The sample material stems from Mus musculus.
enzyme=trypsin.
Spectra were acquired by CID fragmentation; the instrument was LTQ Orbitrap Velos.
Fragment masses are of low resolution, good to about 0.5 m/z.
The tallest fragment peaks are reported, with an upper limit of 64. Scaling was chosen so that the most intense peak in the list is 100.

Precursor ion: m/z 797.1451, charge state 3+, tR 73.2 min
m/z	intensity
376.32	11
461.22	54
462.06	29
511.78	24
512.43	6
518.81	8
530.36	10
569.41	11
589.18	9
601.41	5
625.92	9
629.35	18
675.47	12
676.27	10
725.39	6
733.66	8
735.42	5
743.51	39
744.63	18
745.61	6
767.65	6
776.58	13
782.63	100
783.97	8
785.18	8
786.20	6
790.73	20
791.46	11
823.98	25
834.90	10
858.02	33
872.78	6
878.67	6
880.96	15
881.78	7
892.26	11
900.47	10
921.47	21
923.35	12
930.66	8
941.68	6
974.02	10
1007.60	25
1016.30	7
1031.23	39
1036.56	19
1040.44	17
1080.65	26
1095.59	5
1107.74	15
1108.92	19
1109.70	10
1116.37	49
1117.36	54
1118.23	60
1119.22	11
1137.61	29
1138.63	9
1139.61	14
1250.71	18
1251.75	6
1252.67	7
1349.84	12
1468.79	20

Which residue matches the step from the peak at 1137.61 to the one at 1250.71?
The distance between the peaks is 113.10, which fits the residue mass of leucine or isoleucine (L/I), 113.08.

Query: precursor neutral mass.
2388.413 Da, obtained as 3 × (m/z − 1.00728).

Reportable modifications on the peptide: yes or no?
Yes, it is modified: a TMT 6/10/11-plex tag on the N-terminus, a TMT 6/10/11-plex tag on K15 and a TMT 6/10/11-plex tag on K16.

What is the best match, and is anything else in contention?
[TMT6plex]-VNSVNPTVVLTDMGK[TMT6plex]K[TMT6plex] (prob. 0.99)

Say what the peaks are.
461.22	y4²⁺
743.51	b5
1031.23	y15²⁺
1137.61	y6
823.98	y11²⁺
1007.60	b15²⁺
921.47	y4
1468.79	b12
1036.56	y5
1250.71	y7
744.63	b5 M+1
629.35	b4
1040.44	b8
880.96	y12²⁺
1139.61	b9
675.47	y8²⁺
1349.84	y8
569.41	y6²⁺
376.32	y1
530.36	b3
974.02	y14²⁺
625.92	y7²⁺
1138.63	y6 M+1
930.66	y13²⁺
518.81	y5²⁺
1252.67	b10
941.68	b7
1251.75	y7 M+1
601.41	a4

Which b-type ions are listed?
b3, b4, b5, b7, b8, b9, b10, b12 and b15.